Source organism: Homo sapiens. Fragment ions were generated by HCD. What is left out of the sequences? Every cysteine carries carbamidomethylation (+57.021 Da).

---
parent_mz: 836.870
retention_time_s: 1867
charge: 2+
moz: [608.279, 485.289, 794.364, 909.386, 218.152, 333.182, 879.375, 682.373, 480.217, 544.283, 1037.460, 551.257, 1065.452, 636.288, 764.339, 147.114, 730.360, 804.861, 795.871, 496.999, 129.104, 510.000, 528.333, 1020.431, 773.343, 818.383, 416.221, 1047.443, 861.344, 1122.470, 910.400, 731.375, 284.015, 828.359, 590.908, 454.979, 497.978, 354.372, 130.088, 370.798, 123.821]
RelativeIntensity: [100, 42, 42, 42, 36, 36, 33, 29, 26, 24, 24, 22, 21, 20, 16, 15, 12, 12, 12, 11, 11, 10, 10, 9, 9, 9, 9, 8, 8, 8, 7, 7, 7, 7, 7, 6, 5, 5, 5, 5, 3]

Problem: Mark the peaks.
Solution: 147.114 [y1]; 218.152 [y2]; 333.182 [y3]; 480.217 [y4]; 551.257 [y5]; 608.279 [y6]; 794.364 [y7]; 909.386 [y8]; 1037.460 [y9]; 879.375 [b6]; 1065.452 [b7]; 1122.470 [b8]; 129.104 [y1-H2O]; 130.088 [y1-NH3]; 416.221 [y4-CH4SO]; 730.360 [y7-CH4SO]; 1020.431 [y9-NH3]; 1047.443 [b7-H2O]; 828.359 [prec-NH3++]

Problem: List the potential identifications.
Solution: {"YRRCQDWGAM[+15.9949]DAK": "99%"}